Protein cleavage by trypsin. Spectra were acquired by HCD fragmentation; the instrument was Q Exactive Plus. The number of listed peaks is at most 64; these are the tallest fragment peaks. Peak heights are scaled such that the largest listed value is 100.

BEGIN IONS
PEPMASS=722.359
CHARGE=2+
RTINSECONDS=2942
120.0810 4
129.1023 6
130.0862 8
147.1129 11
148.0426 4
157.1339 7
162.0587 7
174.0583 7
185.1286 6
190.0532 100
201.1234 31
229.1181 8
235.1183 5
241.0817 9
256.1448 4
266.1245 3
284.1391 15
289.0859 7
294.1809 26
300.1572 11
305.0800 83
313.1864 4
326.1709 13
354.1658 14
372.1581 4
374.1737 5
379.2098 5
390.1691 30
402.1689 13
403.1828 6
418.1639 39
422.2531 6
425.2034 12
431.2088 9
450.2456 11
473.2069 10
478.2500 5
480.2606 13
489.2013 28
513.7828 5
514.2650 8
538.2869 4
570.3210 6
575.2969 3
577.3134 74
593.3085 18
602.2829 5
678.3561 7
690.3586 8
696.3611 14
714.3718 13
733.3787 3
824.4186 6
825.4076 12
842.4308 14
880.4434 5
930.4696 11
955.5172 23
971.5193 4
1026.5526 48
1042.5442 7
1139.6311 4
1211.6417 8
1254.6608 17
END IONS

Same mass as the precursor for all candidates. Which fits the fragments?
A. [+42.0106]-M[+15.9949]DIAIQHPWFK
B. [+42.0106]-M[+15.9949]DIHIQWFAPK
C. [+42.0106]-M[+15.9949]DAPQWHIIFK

A fits best. Per candidate, the matched b and y ions number 17 for A, 9 for B and 8 for C.

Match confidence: 99%
Fragment matches: 190.0532 b1 | 305.0800 b2 | 577.3134 y4 | 1026.5526 y8 | 418.1639 b3 | 201.1234 internal DI-CO | 390.1691 a3 | 489.2013 b4 | 294.1809 y2 | 955.5172 y7 | 1254.6608 y10 | 284.1391 internal PW | 354.1658 b3-CH4SO | 842.4308 y6 | 714.3718 y5 | 480.2606 y3 | 825.4076 y6-NH3 | 425.2034 b7-H2O++ | 147.1129 y1 | 300.1572 internal DIA | 450.2456 internal AIQH | 241.0817 b2-CH4SO | 431.2088 internal PWF | 130.0862 y1-NH3 | 229.1181 internal DI | 690.3586 precursor-CH4SO++ | 157.1339 internal IA-CO | 162.0587 a1 | 129.1023 y1-H2O | 570.3210 y9++ | 185.1286 internal IA | 379.2098 internal IQH | 235.1183 internal HP | 513.7828 y8++ | 602.2829 b5 | 1139.6311 y9 | 256.1448 internal PW-CO | 313.1864 internal AIQ | 538.2869 b5-CH4SO | 120.0810 F immonium | 266.1245 internal QH